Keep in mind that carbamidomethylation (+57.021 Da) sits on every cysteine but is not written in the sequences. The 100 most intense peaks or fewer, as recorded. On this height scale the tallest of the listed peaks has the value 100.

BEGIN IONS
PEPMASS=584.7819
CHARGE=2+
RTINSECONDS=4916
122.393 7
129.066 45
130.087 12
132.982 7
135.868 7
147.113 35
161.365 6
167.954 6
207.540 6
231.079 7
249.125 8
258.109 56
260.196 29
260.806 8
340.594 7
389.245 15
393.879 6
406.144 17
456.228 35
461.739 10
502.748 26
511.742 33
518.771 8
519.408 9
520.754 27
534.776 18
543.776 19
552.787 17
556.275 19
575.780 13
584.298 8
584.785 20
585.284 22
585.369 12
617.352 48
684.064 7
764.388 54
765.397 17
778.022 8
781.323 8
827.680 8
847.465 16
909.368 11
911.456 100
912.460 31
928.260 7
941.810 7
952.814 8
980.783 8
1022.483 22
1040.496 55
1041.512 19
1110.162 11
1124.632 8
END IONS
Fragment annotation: 129.066 b2, 130.087 y1-NH3, 147.113 y1, 258.109 b3, 260.196 y2, 389.245 y3, 456.228 y6++, 511.742 y7-H2O++, 520.754 y7++, 552.787 prec-CH4SO++, 556.275 y8++, 575.780 prec-H2O++, 584.785 prec++, 585.284 prec++ iso1, 617.352 y4, 764.388 y5, 765.397 y5 iso1, 909.368 b7, 911.456 y6, 912.460 y6 iso1, 1022.483 y7-H2O, 1040.496 y7
Best candidate: GAEFM[+15.9949]K[+100.0160]ELK
Match probability: 99%
PTMs: oxidation on M5 and succinylation on K6; Formula: C51H81N11O18S; Calculated monoisotopic mass: 1167.5482 Da; Intensity explained: 69%; Cleavages seen: 8 of 8; Source protein: Dihydrolipoyllysine-residue acetyltransferase component of pyruvate dehydrogenase complex, mitochondrial (LAT1, P12695); Position in protein: 463-471; Order not shown by the fragments: none

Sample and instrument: This one is from Saccharomyces cerevisiae. Conditions of this sample: material: mitochondria (mitoplasts); genotype: wild type; extract: anti-succinyllysine enrichment. The protease here was trypsin. Note that the data were acquired on LTQ Orbitrap Elite with HCD fragmentation.